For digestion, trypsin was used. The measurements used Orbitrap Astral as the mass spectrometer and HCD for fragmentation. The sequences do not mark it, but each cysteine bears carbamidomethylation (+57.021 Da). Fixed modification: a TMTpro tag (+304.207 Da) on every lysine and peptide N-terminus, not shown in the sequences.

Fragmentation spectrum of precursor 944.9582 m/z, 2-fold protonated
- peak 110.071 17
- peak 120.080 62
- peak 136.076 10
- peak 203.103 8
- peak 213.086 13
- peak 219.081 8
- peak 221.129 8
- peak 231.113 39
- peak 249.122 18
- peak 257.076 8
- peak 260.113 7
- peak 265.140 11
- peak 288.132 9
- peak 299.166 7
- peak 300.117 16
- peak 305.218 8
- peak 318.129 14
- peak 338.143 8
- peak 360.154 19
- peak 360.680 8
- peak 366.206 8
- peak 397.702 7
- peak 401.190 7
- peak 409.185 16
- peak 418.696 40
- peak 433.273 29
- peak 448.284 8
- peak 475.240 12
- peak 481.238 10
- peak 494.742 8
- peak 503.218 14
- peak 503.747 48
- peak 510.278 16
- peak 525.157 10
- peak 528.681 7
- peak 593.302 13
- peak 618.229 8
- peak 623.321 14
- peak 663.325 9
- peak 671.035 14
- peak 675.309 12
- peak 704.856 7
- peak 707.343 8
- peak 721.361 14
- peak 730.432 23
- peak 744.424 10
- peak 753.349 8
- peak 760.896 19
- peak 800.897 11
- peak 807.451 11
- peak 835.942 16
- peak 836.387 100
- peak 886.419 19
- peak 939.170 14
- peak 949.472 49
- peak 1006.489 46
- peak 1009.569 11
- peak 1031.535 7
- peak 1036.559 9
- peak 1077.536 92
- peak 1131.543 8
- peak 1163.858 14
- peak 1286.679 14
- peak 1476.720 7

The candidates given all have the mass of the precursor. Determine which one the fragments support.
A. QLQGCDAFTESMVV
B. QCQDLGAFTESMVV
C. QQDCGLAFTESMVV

Chosen: B (QCQDLGAFTESMVV). Tally of matched b and y ions: 3 for A, 7 for B and 4 for C.

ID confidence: very strong, 99%
Ions assigned: 836.387 is b4 | 1077.536 is b7 | 120.080 is imm. F | 949.472 is b5 | 1006.489 is b6 | 433.273 is b1 | 300.117 is internal TES-H2O | 721.361 is b3 | 318.129 is internal TES | 593.302 is b2